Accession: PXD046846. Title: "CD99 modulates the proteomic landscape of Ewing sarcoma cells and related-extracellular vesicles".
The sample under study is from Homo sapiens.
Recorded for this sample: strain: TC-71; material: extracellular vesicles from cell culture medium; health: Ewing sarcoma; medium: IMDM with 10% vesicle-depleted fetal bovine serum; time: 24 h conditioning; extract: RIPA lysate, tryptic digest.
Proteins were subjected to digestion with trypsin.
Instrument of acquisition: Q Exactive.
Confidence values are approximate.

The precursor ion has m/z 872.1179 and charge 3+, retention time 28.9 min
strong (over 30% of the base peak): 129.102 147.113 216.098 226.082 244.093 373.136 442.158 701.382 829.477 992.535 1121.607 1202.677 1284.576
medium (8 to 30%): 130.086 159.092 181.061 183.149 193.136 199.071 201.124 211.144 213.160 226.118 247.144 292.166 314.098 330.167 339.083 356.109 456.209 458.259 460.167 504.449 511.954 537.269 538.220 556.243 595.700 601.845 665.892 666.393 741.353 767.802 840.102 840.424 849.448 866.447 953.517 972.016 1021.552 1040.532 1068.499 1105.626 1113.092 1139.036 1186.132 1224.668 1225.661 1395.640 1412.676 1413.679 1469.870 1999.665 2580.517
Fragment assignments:
147.113,y1 +K
701.382,y6
829.477,y7 +K
992.535,y8 +Y
1105.626,y9 +I
1202.677,y10 +P
601.845,y10^2+
665.892,y11^2+ +K
972.016,y16^2+
1021.552,y17^2+ +V
1121.607,y19^2+ +SL
1186.132,y20^2+ +E
244.093,b2 +NE
373.136,b3 +E
460.167,b4 +S
1284.576,b11
1412.676,b12 +K
129.102,y1-18
130.086,y1-17
458.259,y4-17
1113.092,y19-17^2+
226.082,b2-18
356.109,b3-17
442.158,b4-18
1395.640,b12-17
216.098,a2
866.447,precursor-17^3+
183.149,int. PI-28
201.124,int. SL
211.144,int. PI
213.160,int. LV
247.144,int. VF
292.166,int. YK
330.167,int. ESL
456.209,int. PEQT
666.393,y11^2+ isotope
1413.679,b12 isotope
Leading candidate: NEESLVFVQTDKPIYKPEQTVK with a sodium ion in place of a proton (+21.982 Da); the site is not settled
Conf.: 0.90
From protein: Alpha-2-macroglobulin (A2M, Q7SIH1)
Position in protein: 124-145